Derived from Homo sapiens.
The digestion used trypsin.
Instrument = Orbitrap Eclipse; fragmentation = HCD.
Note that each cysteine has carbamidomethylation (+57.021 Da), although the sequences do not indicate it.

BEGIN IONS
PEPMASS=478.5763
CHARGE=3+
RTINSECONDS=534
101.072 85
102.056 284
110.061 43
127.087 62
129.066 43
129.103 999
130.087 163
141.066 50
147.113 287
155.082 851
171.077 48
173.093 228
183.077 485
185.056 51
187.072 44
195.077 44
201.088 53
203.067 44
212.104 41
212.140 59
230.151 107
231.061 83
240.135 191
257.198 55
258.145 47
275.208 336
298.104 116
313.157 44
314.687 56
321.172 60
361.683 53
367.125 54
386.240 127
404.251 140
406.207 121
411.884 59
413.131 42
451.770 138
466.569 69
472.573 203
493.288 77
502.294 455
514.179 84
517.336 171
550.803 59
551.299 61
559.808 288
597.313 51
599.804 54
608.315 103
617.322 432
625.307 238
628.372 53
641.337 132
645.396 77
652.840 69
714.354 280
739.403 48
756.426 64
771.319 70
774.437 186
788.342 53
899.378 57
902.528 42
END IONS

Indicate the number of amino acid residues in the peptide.
Its length is 12 residues.

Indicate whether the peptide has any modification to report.
No.

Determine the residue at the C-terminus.
Lysine, written K.

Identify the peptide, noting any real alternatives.
1. EADDTKEQIEKK - 99%

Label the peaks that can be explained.
147.113 = y1+, 275.208 = y2+, 404.251 = y3+, 517.336 = y4+, 645.396 = y5+, 774.437 = y6+, 902.528 = y7+, 451.770 = y7++, 502.294 = y8++, 559.808 = y9++, 617.322 = y10++, 411.884 = y10+++, 652.840 = y11++, 201.088 = b2+, 129.103 = y1-H2O+, 130.087 = y1-NH3+, 257.198 = y2-H2O+, 386.240 = y3-H2O+, 628.372 = y5-NH3+, 314.687 = y5-NH3++, 756.426 = y6-H2O+, 493.288 = y8-H2O++, 550.803 = y9-H2O++, 551.299 = y9-NH3++, 608.315 = y10-H2O++, 183.077 = b2-H2O+, 298.104 = b3-H2O+, 413.131 = b4-H2O+, 514.179 = b5-H2O+, 771.319 = b7-H2O+, 899.378 = b8-H2O+, 102.056 = a1+, 173.093 = a2+, 472.573 = parent-H2O+++, 187.072 = int AD, 203.067 = int DD-CO, 212.140 = int TK-H2O, 230.151 = int TK, 231.061 = int DD, 240.135 = int KE-H2O, 258.145 = int KE, 101.072 = immonium Q